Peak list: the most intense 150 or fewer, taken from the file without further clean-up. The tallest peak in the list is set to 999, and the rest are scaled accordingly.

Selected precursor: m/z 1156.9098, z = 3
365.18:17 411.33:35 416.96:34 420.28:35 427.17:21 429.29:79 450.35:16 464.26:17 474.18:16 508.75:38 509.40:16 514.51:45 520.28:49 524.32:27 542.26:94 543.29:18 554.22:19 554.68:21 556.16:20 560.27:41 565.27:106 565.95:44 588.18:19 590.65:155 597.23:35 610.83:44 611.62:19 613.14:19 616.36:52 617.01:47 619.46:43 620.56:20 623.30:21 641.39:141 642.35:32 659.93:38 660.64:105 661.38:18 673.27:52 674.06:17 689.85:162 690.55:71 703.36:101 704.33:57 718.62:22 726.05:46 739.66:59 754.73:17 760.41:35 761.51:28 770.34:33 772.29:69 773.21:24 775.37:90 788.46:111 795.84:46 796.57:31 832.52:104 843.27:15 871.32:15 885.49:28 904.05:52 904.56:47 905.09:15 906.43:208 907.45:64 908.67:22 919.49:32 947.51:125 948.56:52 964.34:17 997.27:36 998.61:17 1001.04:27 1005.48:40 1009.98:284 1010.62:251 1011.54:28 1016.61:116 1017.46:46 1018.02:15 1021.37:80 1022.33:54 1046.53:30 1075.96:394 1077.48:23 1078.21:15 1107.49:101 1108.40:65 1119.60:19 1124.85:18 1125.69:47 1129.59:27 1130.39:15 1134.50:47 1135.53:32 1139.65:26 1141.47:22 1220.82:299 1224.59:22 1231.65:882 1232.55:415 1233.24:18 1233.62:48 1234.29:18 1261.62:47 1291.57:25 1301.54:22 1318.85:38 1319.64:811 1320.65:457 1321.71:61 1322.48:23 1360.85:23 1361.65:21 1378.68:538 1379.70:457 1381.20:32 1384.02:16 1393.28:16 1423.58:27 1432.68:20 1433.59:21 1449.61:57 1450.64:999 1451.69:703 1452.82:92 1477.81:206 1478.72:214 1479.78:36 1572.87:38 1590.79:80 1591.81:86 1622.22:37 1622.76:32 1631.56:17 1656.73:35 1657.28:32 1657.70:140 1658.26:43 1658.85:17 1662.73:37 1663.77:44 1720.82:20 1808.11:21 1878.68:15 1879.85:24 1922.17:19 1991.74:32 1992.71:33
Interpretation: (tmtpro)-DAVLEDC(cam)LVMPDSEIVFPLDMGVVGHVAH
Est. probability: 99%
Other contenders: none found
Mods: a TMTpro tag on the N-terminus and carbamidomethylation on C7; Chemical formula: C147[13C]7H243N35[15N]2O47S3; Precursor mass error: -0.7 ppm; Bonds covered: 21 of 28; Source protein: Rod cGMP-specific 3',5'-cyclic phosphodiesterase subunit alpha (Pde6a, P27664); Residues: 118-146; Neutral mass: 3467.708 Da; Termini: one end was not made by the enzyme; Residues the ladder does not order: A2-L4, S13-E14, G22-V23, G25-A28
Peak labels: {"520.28": "y5", "619.46": "y6", "775.37": "y8", "906.43": "y9", "1021.37": "y10", "1134.50": "y11", "1231.65": "y12", "616.36": "y12++", "1378.68": "y13", "689.85": "y13++", "1477.81": "y14", "1590.79": "y15", "904.05": "y17++", "641.39": "y18+++", "1009.98": "y19++", "1075.96": "y20++", "788.46": "y22+++", "1261.62": "y23++", "420.28": "b1", "703.36": "b4", "832.52": "b5", "947.51": "b6", "1107.49": "b7", "1220.82": "b8", "660.64": "b9++", "1450.64": "b10", "1662.73": "b12", "1657.70": "b28++", "620.56": "y6 isotope", "704.33": "b4 isotope", "907.45": "y9 isotope", "948.56": "b6 isotope", "1022.33": "y10 isotope", "1108.40": "b7 isotope", "1135.53": "y11 isotope", "1232.55": "y12 isotope", "1379.70": "y13 isotope", "1451.69": "b10 isotope", "1478.72": "y14 isotope", "1591.81": "y15 isotope", "1663.77": "b12 isotope"}

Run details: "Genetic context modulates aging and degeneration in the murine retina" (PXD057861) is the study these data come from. Sample source (organism): Mus musculus. Recorded for this sample: material: retina; mixed conditions: nine mouse strains at 4, 12 and 18 months, both sexes, plus pooled carrier channel. Proteolysis was carried out with trypsin. Note that the data were acquired on Orbitrap Eclipse with CID fragmentation. MS2 resolution: low (0.5 m/z tolerance).